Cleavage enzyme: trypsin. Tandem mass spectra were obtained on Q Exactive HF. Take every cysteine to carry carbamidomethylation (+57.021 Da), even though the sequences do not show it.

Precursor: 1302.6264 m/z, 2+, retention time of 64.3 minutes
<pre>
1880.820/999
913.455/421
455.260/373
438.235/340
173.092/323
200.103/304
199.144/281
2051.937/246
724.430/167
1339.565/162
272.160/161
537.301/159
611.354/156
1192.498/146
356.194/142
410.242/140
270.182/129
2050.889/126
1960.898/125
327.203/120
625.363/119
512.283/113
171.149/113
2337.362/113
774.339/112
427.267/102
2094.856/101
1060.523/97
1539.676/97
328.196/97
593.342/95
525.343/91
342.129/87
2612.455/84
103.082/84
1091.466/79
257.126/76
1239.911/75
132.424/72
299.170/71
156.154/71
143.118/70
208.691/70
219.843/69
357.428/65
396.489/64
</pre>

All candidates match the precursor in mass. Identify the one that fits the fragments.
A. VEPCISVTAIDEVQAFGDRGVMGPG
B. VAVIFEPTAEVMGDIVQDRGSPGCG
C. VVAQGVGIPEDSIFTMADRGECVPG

Chosen: C (VVAQGVGIPEDSIFTMADRGECVPG). Matched b and y fragment ions: 1 for A, 2 for B and 13 for C.

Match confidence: 98%
Peak labels: {"a2": 171.149, "y2": 173.092, "b2": 199.144, "int. AQ": 200.103, "int. AQG": 257.126, "b3": 270.182, "y3": 272.160, "int. VAQ": 299.170, "int. GVGI": 327.203, "int. PED": 342.129, "int. VAQG": 356.194, "a5": 427.267, "b5-NH3": 438.235, "b5": 455.260, "b6-NH3": 537.301, "b7-H2O": 593.342, "b7": 611.354, "b8": 724.430, "y10": 1091.466, "y11": 1192.498, "y12": 1339.565, "y14": 1539.676, "y17": 1880.820, "y19": 2050.889}